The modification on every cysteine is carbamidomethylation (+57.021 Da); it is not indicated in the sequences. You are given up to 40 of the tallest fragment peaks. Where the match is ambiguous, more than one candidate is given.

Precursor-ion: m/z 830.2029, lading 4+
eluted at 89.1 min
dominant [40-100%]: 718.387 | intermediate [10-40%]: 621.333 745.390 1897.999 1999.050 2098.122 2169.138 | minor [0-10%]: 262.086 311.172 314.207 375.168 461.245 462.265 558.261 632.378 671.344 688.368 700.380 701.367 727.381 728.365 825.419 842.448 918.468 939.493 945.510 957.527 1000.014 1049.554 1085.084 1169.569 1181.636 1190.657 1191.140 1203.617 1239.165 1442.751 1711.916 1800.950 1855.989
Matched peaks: 262.086 -> int. M(ox)N, 311.172 -> y5²⁺, 314.207 -> b3, 375.168 -> int. IM(ox)N, 461.245 -> b4, 558.261 -> b5-NH3, 621.333 -> y5, 671.344 -> b6-NH3, 688.368 -> b6, 700.380 -> y6-H2O, 701.367 -> y6-NH3, 718.387 -> y6, 727.381 -> b7-H2O, 728.365 -> b7-NH3, 745.390 -> b7, 825.419 -> b8-NH3, 842.448 -> b8, 939.493 -> b9, 945.510 -> y8, 1000.014 -> y17²⁺, 1049.554 -> y18²⁺, 1085.084 -> y19²⁺, 1181.636 -> y21-NH3²⁺, 1711.916 -> y15, 1897.999 -> y16, 1999.050 -> y17, 2098.122 -> y18, 2169.138 -> y19
Call: SLIM(ox)NLGPPPLAVTWNRPQISANLPPVYSR [0.90]
PTMs: oxidation on M4; Chemical formula: C151H241N41O41S; Explained intensity: 89%; Cleavages seen: 14 of 29; From protein: Ras-GAP domain-containing protein (SMACR_02368, A0A8S8ZSU8); Location: 1489-1518; Protein's organism: Sordaria macrospora; Order not fixed by the main ion series: S1-I3, N5-L6, P10-L11, N16-A22, N23-L24, P26-R30

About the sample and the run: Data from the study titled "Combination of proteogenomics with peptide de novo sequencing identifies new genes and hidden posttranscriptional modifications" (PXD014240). Organism: Sordaria macrospora. The digest was prepared with trypsin.